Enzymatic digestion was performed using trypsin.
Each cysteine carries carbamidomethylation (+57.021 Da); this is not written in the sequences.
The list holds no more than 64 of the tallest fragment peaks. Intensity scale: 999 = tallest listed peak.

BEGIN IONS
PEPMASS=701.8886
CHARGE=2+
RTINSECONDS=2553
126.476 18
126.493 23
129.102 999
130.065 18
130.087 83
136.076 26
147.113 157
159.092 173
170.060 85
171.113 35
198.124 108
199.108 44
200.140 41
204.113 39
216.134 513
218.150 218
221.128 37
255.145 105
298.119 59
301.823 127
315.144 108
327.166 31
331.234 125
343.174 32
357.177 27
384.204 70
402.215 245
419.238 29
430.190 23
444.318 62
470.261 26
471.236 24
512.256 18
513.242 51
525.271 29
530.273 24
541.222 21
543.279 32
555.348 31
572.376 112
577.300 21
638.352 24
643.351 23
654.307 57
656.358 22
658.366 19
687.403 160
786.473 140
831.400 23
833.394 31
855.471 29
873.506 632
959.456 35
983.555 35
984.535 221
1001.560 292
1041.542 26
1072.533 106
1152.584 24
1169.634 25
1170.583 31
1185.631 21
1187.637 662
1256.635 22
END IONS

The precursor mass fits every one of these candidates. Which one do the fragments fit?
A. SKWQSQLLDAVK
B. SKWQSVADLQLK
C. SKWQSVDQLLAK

Candidate C. Matches among the b and y ions: 9 for A, 10 for B and 18 for C.

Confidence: firm
Fragment matches: 129.102 y_1-18 | 130.087 y_1-17 | 147.113 y_1 | 159.092 Imm-W | 198.124 b_2-18 | 199.108 b_2-17 | 200.140 y_2-18 | 216.134 b_2 | 218.150 y_2 | 315.144 internal WQ | 331.234 y_3 | 357.177 internal DQL | 384.204 b_3-18 | 402.215 b_3 | 430.190 internal QSVD | 444.318 y_4 | 470.261 internal DQLL | 512.256 b_4-18 | 513.242 b_4-17 | 530.273 b_4 | 555.348 y_5-17 | 572.376 y_5 | 658.366 y_11^2 | 687.403 y_6 | 786.473 y_7 | 831.400 b_7 | 873.506 y_8 | 959.456 b_8 | 983.555 y_9-18 | 984.535 y_9-17 | 1001.560 y_9 | 1072.533 b_9 | 1169.634 y_10-18 | 1185.631 b_10 | 1187.637 y_10